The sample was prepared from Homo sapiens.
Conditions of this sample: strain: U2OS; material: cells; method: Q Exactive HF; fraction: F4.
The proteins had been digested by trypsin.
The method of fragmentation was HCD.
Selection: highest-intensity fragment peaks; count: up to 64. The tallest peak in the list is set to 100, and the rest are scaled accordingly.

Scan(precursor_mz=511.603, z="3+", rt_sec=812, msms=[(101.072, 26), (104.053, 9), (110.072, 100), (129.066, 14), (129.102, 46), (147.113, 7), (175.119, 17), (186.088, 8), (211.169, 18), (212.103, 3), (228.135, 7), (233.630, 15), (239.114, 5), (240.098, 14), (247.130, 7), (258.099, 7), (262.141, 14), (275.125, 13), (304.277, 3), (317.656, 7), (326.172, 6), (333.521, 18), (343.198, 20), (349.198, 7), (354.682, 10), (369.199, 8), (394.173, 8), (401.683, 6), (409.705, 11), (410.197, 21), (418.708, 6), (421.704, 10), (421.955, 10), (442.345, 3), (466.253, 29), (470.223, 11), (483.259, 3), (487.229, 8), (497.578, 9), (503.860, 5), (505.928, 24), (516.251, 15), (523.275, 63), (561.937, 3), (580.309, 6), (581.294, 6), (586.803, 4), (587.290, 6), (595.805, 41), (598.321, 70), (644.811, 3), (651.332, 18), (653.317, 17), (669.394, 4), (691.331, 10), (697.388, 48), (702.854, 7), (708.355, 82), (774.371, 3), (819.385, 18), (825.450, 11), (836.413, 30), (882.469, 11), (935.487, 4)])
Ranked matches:
* KVDPSAVQGQGPGHR [confident]
Modifications: none | Bonds covered: 11 of 14 | Protein match: Voltage-dependent T-type calcium channel subunit alpha-1H (CACNA1H, O95180) | Location: 489-503 | Species: Homo sapiens | Measured neutral mass: 1531.787 Da | Order not shown by the fragments: P4-A6, G13-H14
Labelled peaks:
175.119,y1
369.199,y3
466.253,y4
233.630,y4++
523.275,y5
262.141,y5++
651.332,y6
326.172,y6++
708.355,y7
354.682,y7++
836.413,y8
418.708,y8++
935.487,y9
595.805,y12++
653.317,y13++
702.854,y14++
343.198,b3
598.321,b6
697.388,b7
349.198,b7++
825.450,b8
882.469,b9
317.656,y6-NH3++
691.331,y7-NH3
819.385,y8-NH3
410.197,y8-NH3++
586.803,y12-H2O++
587.290,y12-NH3++
644.811,y13-NH3++
580.309,b6-H2O
581.294,b6-NH3
669.394,a7
505.928,prec-NH3+++
186.088,int. QG
212.103,int. GPG
228.135,int. VQ
483.259,int. PSAVQ
101.072,Q immonium
110.072,H immonium